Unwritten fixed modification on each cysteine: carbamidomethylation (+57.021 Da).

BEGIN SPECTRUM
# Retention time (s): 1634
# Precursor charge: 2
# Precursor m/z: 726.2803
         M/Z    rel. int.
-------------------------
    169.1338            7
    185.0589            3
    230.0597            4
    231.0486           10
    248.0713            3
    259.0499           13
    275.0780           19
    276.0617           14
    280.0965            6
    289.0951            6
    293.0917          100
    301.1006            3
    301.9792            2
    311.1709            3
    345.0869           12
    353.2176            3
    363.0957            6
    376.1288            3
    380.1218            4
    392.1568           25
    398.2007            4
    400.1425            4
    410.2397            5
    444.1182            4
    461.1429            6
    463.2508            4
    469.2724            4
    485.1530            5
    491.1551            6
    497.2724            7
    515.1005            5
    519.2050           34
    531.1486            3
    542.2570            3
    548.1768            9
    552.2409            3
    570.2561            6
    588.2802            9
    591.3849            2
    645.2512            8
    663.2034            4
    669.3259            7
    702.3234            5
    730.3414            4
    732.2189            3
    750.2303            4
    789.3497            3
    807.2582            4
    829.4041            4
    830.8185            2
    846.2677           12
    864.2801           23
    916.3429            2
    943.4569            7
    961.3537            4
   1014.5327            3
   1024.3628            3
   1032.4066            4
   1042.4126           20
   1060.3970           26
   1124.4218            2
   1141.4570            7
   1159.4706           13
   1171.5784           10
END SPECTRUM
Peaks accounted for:
m/z 293.0917: y2+
m/z 392.1568: y3+
m/z 588.2802: y5+
m/z 702.3234: y7+
m/z 789.3497: y8+
m/z 363.0957: b3+
m/z 491.1551: b4+
m/z 548.1768: b5+
m/z 663.2034: b6+
m/z 750.2303: b7+
m/z 807.2582: b8+
m/z 864.2801: b9+
m/z 1060.3970: b11+
m/z 1159.4706: b12+
m/z 275.0780: y2-H2O+
m/z 276.0617: y2-NH3+
m/z 185.0589: b2-H2O+
m/z 345.0869: b3-H2O+
m/z 531.1486: b5-NH3+
m/z 732.2189: b7-H2O+
m/z 846.2677: b9-H2O+
m/z 1141.4570: b12-H2O+
m/z 1032.4066: a11+
m/z 230.0597: internal SC-H2O
m/z 248.0713: internal SC
m/z 289.0951: internal CQ
m/z 311.1709: internal GGPV
m/z 353.2176: internal GPVV
m/z 376.1288: internal SCQ
m/z 461.1429: internal CQGD
Call: DSCQGDSGGPVVCN
Conf.: 99%
Chemical formula: C54H86N18O25S2
Monoisotopic mass: 1450.5453 Da
Cleavages seen: 9 of 13
Cleavage: one end was not made by the enzyme

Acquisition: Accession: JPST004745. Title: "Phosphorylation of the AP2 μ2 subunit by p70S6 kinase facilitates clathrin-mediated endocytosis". Sample organism: Rattus rattus. The study asks whether p70S6 kinase phosphorylates the μ2 subunit (Ap2m1) of the endocytic adaptor complex AP2. Digestion enzyme: trypsin. Tandem mass spectra were obtained on LTQ Orbitrap Elite.